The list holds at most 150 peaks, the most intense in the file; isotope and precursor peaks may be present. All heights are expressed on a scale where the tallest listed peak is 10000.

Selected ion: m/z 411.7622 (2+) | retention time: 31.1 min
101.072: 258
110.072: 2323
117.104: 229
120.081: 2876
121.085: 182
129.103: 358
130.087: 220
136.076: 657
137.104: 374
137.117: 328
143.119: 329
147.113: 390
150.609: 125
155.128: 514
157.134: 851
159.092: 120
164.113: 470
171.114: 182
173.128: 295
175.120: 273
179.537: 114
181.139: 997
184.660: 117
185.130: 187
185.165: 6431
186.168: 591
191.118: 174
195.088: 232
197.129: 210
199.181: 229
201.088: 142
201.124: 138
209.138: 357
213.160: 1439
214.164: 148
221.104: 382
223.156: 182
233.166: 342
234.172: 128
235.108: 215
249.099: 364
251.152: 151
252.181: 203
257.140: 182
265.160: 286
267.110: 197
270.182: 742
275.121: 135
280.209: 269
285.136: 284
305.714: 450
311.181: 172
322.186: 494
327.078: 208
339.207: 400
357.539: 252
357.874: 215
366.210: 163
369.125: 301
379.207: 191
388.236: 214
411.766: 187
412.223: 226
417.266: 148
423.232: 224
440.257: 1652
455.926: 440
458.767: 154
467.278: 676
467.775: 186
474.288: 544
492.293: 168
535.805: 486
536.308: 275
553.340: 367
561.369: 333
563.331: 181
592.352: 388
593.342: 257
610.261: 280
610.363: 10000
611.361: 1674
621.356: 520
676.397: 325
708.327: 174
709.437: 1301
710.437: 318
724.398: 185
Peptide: LVGLTGTR(+6.02) - 99%
Mods: a heavy SILAC label on R8 | Molecular formula: C29[13C]6H65N11O11 | Precursor error: +3.9 ppm | Explained intensity: 52% | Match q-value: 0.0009 | Species: Homo sapiens | Precursor neutral mass: 821.510 Da | Residues the ladder does not order: G6-T7
Ion assignments:
- y1, 181.139
- y3, 339.207
- y4, 440.257
- y5, 553.340
- y6, 610.363
- y7, 709.437
- b2, 213.160
- b3, 270.182
- y1-NH3, 164.113
- y2-NH3, 265.160
- y3-NH3, 322.186
- y4-NH3, 423.232
- y6-H2O, 592.352
- y6-NH3, 593.342
- a2, 185.165
- internal GL-CO, 143.119
- internal GL, 171.114
- a2 M+1, 186.168
- b2 M+1, 214.164
- y7 M+1, 710.437

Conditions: Species: Homo sapiens. Experimental condition: strain: SNU-16; material: cells; health: stomach cancer; fraction: fraction 6. Digestion was done with trypsin. MS instrument: Q Exactive | fragmentation: HCD.